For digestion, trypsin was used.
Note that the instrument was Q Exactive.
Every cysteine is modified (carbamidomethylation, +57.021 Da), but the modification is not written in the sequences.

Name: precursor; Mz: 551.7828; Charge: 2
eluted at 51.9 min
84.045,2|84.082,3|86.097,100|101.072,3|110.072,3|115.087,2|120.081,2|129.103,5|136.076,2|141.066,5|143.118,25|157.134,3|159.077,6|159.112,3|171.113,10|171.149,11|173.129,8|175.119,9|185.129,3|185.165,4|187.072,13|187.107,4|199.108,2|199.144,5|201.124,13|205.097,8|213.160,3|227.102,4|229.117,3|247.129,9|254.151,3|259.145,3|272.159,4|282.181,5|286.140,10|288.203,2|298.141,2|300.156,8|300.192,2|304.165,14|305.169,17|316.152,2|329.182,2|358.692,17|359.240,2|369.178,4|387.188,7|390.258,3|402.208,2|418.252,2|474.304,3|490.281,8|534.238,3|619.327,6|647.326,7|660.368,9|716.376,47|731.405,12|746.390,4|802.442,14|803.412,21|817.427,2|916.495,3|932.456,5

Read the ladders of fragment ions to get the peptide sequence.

Given a precursor m/z of 551.7828 and a charge of 2+, the neutral mass equals 1101.551 Da.

The y ladder begins at 19.018 (water plus a proton) and is read from the C-terminus:
y1 175.119: +156.101 = R
y2 288.203: +113.084 = L/I
y3 359.240: +71.037 = A
y4 490.281: +131.041 = M
y5 619.327: +129.046 = E
y6 716.376: +97.049 = P
y7 803.412: +87.036 = S
y8 916.495: +113.083 = L/I
Spacing between the final y ion and MH+: 186.06 = possibly W, or A + D, or E + G (order not shown)

b ions read from the N-terminal end; the starting point is a proton (1.007):
b 187.072: +186.065 = possibly W, or A + D, or E + G (order not shown)
b 300.156: +113.084 = L/I
b 387.188: +87.032 = S

Putting the steps together: {186.065}LSPEMALR. This is not a full sequence. Each L may be isoleucine.

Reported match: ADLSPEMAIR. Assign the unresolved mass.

Gap 186.065 -> AD (186.064)
The whole peptide comes to 1101.549 Da, against 1101.551 measured.

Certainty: 0.99
Interpreted peaks: 84.05 Imm-E-H2O; 86.10 Imm-L/I; 157.13 internal AI-CO; 159.08 a2; 173.13 internal LS-CO; 175.12 y1; 185.13 internal AI; 187.07 b2; 199.11 internal PE-CO; 201.12 internal LS; 227.10 internal PE; 229.12 internal DL; 272.16 a3; 288.20 y2; 298.14 internal DLS-H2O; 300.16 b3; 316.15 internal DLS; 358.69 y6^2+; 359.24 y3; 369.18 b4-H2O; 387.19 b4; 402.21 y7^2+; 490.28 y4; 619.33 y5; 716.38 y6; 803.41 y7; 916.50 y8